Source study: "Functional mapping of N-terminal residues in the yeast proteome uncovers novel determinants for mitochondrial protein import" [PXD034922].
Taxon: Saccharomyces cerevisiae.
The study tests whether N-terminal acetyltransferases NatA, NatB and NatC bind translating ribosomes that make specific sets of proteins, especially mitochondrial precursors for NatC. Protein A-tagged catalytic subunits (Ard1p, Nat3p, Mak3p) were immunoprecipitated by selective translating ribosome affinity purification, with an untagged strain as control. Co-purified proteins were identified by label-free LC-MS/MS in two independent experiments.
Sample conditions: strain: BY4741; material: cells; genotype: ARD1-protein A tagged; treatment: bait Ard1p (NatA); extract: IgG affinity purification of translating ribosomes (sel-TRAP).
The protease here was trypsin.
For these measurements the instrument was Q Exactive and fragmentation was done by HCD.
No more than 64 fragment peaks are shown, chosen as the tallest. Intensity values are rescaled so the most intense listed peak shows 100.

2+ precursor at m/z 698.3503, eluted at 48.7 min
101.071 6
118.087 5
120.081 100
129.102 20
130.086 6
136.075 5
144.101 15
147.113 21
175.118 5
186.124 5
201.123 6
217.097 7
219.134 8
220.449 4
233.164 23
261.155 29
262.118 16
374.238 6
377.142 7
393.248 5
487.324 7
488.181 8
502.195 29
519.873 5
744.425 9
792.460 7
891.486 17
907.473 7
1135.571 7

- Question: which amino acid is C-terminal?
  Lysine, written K.

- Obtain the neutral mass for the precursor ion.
  Applying (m/z − 1.00728) × 2 yields 1394.686 Da.

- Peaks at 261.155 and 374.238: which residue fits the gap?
  The match is leucine or isoleucine (L/I): gap 113.083, residue mass 113.084.

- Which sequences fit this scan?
  FNDQFEQLINK [high]

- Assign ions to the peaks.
  101.071 = Q immonium, 120.081 = F immonium, 129.102 = y1-H2O, 130.086 = y1-NH3, 147.113 = y1, 261.155 = y2, 262.118 = b2, 374.238 = y3, 377.142 = b3, 487.324 = y4, 488.181 = b4-NH3, 744.425 = y6, 891.486 = y7

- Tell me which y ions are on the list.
  y1, y2, y3, y4, y6 and y7.

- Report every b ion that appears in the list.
  b2 and b3.

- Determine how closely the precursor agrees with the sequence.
  +2.2 ppm, based on a calculated m/z of 698.3488.

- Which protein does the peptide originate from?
  Kinesin-like protein CIN8 (CIN8, P27895), residues 883 to 893.